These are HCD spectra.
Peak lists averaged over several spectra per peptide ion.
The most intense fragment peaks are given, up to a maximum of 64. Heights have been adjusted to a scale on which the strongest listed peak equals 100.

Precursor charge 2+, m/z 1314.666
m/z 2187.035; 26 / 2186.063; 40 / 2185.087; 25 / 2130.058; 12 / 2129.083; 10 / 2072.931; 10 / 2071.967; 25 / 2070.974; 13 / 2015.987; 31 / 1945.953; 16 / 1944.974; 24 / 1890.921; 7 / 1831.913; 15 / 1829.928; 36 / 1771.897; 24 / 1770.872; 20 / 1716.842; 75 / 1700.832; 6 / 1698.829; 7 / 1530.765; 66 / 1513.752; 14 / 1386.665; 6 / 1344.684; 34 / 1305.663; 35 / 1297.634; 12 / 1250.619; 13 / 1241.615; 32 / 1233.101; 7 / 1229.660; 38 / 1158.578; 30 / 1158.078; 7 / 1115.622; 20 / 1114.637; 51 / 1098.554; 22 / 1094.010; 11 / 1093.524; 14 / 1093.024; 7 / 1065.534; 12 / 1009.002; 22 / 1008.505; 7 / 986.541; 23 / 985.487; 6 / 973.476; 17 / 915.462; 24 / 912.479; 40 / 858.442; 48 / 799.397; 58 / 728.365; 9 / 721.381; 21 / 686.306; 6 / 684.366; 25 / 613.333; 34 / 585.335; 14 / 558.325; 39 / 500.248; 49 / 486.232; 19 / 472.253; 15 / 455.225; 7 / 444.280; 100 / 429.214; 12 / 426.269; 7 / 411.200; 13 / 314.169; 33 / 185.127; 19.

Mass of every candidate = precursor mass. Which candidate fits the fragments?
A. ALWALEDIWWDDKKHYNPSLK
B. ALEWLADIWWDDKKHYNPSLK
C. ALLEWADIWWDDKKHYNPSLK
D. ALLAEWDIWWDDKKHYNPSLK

The peptide is ALEWLADIWWDDKKHYNPSLK (B).

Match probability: 99%
Annotated peaks: 444.280: y4; 1716.842: y13; 1530.765: y12; 799.397: b7; 1114.637: y9; 500.248: b4; 858.442: y7; 912.479: b8; 558.325: y5; 1229.660: y10; 1829.928: y14; 1305.663: parent-H2O 2+; 1344.684: y11; 613.333: b5; 314.169: b3; 1241.615: b20 2+; 2015.987: y16; 684.366: b6; 2071.967: b16 isotope; 915.462: y14 2+; 1771.897: b14 isotope; 1944.974: y15; 986.541: y8; 1098.554: b9; 721.381: y6; 1770.872: b14; 1115.622: y9 isotope; 185.127: b2; 486.232: internal-WLAD; 1945.953: y15 isotope; 472.253: a4; 585.335: a5; 1093.524: b17 2+ isotope; 1513.752: y12-NH3; 2070.974: b16; 411.200: internal-LEW-H2O; 2130.058: y17 isotope; 429.214: internal-LEW; 1094.010: b17 2+ 2nd isotope; 2129.083: y17; 1890.921: b15-NH3; 1233.101: b20-NH3 2+; 1698.829: y13-H2O; 426.269: y4-H2O; 1093.024: b17 2+; 1008.505: y16 2+; 1158.078: y18 2+